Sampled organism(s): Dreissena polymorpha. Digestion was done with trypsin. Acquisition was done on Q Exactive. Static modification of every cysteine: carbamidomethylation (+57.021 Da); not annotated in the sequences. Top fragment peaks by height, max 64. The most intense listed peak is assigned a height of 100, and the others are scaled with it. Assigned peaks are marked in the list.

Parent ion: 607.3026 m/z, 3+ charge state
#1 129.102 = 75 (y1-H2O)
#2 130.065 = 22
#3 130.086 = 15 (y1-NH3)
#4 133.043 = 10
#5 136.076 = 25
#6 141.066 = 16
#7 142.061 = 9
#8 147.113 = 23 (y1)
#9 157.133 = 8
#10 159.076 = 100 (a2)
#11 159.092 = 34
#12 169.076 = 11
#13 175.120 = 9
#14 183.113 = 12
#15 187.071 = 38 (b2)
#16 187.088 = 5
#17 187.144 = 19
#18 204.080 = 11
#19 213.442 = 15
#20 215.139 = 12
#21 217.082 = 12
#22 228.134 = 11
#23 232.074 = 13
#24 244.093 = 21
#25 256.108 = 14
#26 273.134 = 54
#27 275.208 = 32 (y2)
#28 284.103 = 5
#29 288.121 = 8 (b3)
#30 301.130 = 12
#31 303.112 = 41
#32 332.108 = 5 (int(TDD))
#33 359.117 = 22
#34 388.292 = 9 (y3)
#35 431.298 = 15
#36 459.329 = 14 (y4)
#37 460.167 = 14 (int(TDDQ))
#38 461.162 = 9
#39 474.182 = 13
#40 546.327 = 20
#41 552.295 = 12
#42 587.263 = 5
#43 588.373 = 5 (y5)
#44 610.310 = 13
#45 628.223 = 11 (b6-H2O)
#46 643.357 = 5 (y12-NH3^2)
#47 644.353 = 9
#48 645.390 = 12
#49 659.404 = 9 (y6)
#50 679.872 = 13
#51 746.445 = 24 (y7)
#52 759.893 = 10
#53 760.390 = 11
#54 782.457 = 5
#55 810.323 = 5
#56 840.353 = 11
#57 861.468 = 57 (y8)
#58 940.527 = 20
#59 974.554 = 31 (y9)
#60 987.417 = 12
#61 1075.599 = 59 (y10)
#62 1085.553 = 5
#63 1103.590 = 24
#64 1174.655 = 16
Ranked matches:
  DATDDQVTIDSAEAIKK - 99%
PTMs: none; Monoisotopic mass: 1818.8847 Da; Mass error: +0.7 ppm; Bonds covered: 12 of 16; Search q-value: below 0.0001; From protein: Isocitrate dehydrogenase [NADP] (DPMN_020982, A0A9D4NM55); Species: Dreissena polymorpha; Residues whose order the peaks leave open: D1-A2, D4-V7
Further peaks fit a co-eluting peptide: NWCAALYGTHVDGVKK/3 at m/z 606.97, with 301.130: b2; 431.298: y4; 461.162: b3; 546.327: y5; 645.390: y6; 782.457: y7; 940.527: y9; 1103.590: y10